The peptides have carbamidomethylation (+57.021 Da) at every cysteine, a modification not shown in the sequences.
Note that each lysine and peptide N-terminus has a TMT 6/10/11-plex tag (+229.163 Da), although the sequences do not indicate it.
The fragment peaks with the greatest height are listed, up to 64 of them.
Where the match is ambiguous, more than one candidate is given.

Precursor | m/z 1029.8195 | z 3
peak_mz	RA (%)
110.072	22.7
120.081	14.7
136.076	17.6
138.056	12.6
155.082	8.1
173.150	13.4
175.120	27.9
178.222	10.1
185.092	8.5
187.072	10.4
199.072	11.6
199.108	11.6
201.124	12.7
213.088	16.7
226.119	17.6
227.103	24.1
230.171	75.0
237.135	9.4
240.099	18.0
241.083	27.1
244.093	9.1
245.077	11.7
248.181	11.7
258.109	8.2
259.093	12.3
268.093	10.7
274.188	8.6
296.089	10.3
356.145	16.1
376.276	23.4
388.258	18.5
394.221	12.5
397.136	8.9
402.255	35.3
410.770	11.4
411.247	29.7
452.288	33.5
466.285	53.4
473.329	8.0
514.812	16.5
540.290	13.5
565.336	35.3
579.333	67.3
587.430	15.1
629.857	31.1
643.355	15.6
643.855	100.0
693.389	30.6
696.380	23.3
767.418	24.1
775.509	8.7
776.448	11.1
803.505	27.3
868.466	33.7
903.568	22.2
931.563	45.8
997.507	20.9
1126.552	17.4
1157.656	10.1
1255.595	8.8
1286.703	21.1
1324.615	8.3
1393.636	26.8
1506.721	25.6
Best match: KSEQPEEVLS(ph)S(ph)EEETAGVEHVR (0.99)
Monoisotopic mass: 3086.4252 Da
Error: +3.7 ppm
Matched intensity: 68%
Source protein: Receptor-type tyrosine-protein phosphatase N2 (Ptprn2, P80560)
Protein's organism: Mus musculus
Measured neutral mass: 3086.437 Da
Stretches of unproven order: S2-E3, L9-S11, G17-V18
Peak assignments: y1 = 175.120, y2 = 274.188, y3 = 411.247, y4 = 540.290, y6 = 696.380, y7 = 767.418, y8 = 868.466, y9 = 997.507, y10 = 1126.552, y11 = 1255.595, b1 = 587.430, b3 = 803.505, b3^2+ = 402.255, b4 = 931.563, b4^2+ = 466.285, b5^2+ = 514.812, b6 = 1157.656, b6^2+ = 579.333, b7 = 1286.703, b7^2+ = 643.855, b8^2+ = 693.389, y3-NH3 = 394.221, y12-H3PO4 = 1324.615, a3 = 775.509, a4 = 903.568, int. PE-CO = 199.108, int. QP = 226.119, int. PE = 227.103, int. HV = 237.135, int. EQ-H2O = 240.099, int. EE-H2O = 241.083, int. EQ = 258.109, int. EE = 259.093, int. PEE = 356.145, imm. H = 110.072, cleaved tag = 230.171

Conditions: Species sampled: Mus musculus. The sample: strain: C57BL/6J; material: pancreatic islets.